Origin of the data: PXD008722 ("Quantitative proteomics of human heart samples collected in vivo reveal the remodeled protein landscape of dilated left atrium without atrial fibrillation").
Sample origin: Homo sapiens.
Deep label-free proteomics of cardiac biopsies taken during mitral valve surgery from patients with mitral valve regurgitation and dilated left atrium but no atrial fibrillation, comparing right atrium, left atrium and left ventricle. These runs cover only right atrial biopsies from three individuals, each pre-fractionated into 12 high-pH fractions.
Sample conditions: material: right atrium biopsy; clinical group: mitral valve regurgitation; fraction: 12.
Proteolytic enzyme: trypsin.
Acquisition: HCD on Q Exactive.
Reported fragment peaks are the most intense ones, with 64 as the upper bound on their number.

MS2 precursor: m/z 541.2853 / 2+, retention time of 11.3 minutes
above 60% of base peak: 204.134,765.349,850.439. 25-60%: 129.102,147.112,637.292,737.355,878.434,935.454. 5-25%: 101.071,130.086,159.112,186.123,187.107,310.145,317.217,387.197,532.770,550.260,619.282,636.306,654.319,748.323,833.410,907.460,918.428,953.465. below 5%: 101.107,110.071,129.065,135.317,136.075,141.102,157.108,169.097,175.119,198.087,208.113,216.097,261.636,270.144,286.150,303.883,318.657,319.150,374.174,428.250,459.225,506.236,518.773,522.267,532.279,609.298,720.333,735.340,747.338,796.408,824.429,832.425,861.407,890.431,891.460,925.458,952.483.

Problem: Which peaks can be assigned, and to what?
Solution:
  101.071 Q immonium
  101.107 K immonium
  129.102 y1-18
  130.086 y1-17
  136.075 Y immonium
  147.112 y1
  186.123 y2-18
  187.107 y2-17
  198.087 SQ-18 internal
  204.134 y2
  216.097 SQ internal
  286.150 b2
  310.145 b5-18^2
  317.217 y3
  319.150 b5^2
  374.174 b6-18^2
  387.197 b3
  428.250 y4-17
  459.225 b8-18^2
  522.267 a4
  532.279 prec-18^2
  532.770 prec-17^2
  550.260 b4
  609.298 a5
  619.282 b5-18
  637.292 b5
  737.355 a6
  747.338 b6-18
  748.323 b6-17
  765.349 b6
  850.439 a7
  861.407 b7-17
  878.434 b7
  907.460 a8
  918.428 b8-17
  925.458 y8
  935.454 b8

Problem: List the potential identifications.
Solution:
- RETYSQLGK	confident, 99%

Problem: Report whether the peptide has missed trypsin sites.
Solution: No cut occurred after R1, so the count is 1.

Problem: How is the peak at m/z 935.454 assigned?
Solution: The peak at m/z 935.454 is assigned to b8, which represents the first 8 residues (RETYSQLG), charge 1+.

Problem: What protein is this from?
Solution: Myosin regulatory light chain 2, atrial isoform (MYL7, Q01449), residues 58 to 66.

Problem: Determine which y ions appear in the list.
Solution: y1, y2, y3 and y8.